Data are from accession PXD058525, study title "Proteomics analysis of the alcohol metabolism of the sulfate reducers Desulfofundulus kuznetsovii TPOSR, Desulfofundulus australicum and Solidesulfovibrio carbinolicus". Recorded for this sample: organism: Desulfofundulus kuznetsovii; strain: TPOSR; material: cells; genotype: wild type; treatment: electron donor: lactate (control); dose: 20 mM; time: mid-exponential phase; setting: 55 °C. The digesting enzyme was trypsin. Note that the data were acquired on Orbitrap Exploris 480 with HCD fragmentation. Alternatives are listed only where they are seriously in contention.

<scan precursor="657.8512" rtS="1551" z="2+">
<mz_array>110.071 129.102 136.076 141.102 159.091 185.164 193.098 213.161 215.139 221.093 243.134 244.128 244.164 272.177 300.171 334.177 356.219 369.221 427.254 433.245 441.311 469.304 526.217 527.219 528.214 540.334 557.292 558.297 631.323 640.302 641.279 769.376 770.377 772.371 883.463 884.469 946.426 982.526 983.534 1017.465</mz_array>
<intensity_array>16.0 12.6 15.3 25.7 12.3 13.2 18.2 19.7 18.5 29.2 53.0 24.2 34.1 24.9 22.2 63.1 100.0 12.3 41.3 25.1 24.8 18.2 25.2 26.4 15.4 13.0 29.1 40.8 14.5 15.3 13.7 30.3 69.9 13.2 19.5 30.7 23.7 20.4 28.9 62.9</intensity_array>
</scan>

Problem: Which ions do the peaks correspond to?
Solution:
b(3): 334.177
y(2): 244.164
y(7): 769.376
b(2): 221.093
y(5): 557.292
internal-PDPTD: 526.217
b(4): 433.245
a(2): 193.098
Y immonium: 136.076
y(1)-H2O: 129.102

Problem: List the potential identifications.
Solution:
- GYIVLPDPTDPK (confidence 98%)

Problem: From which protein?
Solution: Glutamate synthase domain-containing protein 2 (SAMN02745218_02263, A0A1M5BPT1, Desulfofundulus australicus), residues 247 to 258.

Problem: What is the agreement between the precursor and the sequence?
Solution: m/z (calc) = 657.8506; error = +0.9 ppm.

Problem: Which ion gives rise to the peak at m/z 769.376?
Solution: m/z: 769.376 | Ion: y(7) | Description: the last 7 residues (PDPTDPK), charge 1+

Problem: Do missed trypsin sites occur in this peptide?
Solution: No, none.